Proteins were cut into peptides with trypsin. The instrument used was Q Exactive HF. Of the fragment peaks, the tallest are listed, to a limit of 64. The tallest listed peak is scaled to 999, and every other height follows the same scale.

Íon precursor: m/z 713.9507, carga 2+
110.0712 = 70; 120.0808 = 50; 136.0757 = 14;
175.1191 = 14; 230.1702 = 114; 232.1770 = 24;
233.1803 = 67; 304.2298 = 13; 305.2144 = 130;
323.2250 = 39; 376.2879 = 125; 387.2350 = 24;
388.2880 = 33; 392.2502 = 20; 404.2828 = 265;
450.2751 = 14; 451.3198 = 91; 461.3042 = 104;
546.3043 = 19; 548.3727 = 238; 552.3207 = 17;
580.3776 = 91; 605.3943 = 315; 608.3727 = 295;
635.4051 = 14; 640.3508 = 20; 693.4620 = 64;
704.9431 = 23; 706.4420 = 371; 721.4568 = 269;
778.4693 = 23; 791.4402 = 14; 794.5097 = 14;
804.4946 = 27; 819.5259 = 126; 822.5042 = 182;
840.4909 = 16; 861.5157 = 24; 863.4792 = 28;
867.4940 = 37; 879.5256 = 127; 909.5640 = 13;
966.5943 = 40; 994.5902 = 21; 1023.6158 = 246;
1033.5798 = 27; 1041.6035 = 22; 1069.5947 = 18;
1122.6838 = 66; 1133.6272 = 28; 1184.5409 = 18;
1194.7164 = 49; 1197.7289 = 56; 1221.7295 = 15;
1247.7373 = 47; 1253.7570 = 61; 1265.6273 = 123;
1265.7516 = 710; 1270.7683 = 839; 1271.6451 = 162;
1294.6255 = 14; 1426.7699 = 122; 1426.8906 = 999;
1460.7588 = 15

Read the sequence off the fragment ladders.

The uncharged mass of the precursor at m/z 713.9507 (2+) is 1425.887 Da.

Series: y; read from: C-terminus; start: water plus a proton (19.018):
y1 451.3198: +432.3020 = K(+304.21)
y2 548.3727: +97.0529 = P
y3 605.3943: +57.0216 = G
y4 706.4420: +101.0477 = T
y5 819.5259: +113.0839 = L/I
y6 966.5943: +147.0684 = F
y7 1023.6158: +57.0215 = G
Mass difference, last y ion to MH+: 403.28 = V with the terminal +304.21

The b ladder begins at 1.007 (a proton) and is read from the N-terminus:
b1 404.2828: +403.2755 = V with the terminal +304.21
b2 461.3042: +57.0214 = G
b3 608.3727: +147.0685 = F
b4 721.4568: +113.0841 = L/I
b5 822.5042: +101.0474 = T
b6 879.5256: +57.0214 = G
Gap between the last b ion and the whole peptide (MH+, less water): 529.36 = a gap that may be K(+304.21) + P (this step gives no order)

Peptide match [+304.2071]-VGFITGPK[+304.2071]; calc. mass 1425.884 Da. These steps cannot tell L from I.

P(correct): 0.99
Peaks accounted for: 1426.8906 [parent], 706.4420 [y4], 605.3943 [y3], 608.3727 [b3], 721.4568 [b4], 404.2828 [b1], 1023.6158 [y7], 548.3727 [y2], 822.5042 [b5], 305.2144 [cleaved tag], 879.5256 [b6], 819.5259 [y5], 376.2879 [a1], 461.3042 [b2], 451.3198 [y1], 580.3776 [a3], 693.4620 [a4], 120.0808 [Imm-F], 966.5943 [y6], 804.4946 [b5-H2O], 861.5157 [b6-H2O], 704.9431 [parent-H2O++], 794.5097 [a5]